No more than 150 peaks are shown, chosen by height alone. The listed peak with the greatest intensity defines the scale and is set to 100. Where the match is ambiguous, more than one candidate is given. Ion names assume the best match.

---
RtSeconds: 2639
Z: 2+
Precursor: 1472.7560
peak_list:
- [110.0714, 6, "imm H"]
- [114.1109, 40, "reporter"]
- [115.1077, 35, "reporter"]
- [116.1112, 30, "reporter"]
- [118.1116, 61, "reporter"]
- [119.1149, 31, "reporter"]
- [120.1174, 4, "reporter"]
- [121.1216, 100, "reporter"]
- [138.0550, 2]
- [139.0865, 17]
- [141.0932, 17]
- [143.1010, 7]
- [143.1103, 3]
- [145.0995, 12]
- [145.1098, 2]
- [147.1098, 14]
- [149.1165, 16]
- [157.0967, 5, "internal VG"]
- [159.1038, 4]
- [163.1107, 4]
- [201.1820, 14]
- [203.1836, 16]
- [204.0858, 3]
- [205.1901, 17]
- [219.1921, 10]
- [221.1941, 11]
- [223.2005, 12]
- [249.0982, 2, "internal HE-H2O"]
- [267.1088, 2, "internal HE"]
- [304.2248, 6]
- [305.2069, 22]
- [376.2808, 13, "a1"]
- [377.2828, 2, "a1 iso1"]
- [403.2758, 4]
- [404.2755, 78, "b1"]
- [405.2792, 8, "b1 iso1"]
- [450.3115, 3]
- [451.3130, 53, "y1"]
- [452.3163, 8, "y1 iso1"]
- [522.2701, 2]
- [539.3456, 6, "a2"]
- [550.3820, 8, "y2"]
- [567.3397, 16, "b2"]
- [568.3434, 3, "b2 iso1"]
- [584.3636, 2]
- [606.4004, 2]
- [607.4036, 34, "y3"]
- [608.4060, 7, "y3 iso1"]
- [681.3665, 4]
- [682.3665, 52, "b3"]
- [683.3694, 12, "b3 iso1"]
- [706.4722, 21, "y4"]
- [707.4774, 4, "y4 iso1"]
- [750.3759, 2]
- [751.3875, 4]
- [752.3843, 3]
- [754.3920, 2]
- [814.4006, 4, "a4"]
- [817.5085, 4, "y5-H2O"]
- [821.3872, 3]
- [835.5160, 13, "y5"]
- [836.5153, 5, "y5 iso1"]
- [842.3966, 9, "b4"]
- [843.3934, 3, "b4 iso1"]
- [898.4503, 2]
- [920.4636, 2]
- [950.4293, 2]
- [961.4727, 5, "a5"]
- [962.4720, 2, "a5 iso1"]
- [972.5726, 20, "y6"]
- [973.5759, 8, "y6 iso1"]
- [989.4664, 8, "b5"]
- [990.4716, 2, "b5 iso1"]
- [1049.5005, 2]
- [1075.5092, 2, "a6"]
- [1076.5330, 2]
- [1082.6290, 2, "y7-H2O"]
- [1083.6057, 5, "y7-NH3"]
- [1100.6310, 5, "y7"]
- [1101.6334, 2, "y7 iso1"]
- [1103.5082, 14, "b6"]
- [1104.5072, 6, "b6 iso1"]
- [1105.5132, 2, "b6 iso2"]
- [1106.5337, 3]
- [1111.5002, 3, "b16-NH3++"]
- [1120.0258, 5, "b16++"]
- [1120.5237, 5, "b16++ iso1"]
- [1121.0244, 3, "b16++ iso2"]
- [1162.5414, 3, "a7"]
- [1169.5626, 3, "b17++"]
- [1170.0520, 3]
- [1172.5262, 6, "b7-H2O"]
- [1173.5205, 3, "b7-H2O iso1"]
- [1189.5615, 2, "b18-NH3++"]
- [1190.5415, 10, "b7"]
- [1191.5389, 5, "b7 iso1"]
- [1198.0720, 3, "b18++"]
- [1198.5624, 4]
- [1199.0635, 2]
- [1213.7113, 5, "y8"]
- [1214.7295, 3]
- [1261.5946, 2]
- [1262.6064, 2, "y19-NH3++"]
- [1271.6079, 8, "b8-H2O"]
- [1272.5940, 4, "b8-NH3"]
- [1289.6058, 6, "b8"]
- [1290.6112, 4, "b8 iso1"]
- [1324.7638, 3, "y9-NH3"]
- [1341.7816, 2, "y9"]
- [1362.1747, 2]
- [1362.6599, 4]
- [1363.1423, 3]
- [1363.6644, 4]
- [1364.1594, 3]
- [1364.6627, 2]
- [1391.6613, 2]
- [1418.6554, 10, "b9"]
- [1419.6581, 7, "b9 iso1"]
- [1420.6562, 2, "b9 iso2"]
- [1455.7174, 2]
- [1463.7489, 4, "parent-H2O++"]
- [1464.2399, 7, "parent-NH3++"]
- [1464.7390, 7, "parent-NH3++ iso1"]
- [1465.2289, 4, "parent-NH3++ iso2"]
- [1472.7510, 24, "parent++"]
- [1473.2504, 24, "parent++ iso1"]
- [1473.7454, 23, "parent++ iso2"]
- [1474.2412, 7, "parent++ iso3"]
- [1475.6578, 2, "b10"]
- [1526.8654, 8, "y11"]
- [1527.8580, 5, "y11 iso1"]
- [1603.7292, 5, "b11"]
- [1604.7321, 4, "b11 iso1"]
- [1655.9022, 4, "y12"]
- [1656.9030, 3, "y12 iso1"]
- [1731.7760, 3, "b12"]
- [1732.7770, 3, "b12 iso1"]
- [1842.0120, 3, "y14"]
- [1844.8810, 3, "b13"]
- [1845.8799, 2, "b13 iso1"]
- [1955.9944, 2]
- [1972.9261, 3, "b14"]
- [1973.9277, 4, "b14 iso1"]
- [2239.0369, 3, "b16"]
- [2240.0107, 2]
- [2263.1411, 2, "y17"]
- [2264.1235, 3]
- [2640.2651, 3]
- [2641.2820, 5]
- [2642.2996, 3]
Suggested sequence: [+304.2054]-VYDC[+57.0215]FNSVEGQQLQHEVGVK[+304.2054] (confidence 99%)
Elemental formula: C115[13C]14H202N34[15N]2O40S; Calculated monoisotopic mass: 2943.5010 Da; Explained intensity: 77%; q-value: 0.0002; Protein's organism: Penaeus vannamei; Precursor neutral mass: 2943.497 Da; Stretches of unproven order: none

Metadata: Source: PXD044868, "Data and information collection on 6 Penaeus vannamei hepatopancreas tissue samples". Organism: Penaeus vannamei. Hepatopancreas protein extraction, iTRAQ labelling of pooled subgroups (3 per group), LC-MS/MS on a Q Exactive HF. The sample: material: hepatopancreas; treatment: white spot syndrome virus infection; time: 12 h post infection. Peptides were produced with trypsin as the protease. MS/MS acquired on Q Exactive HF.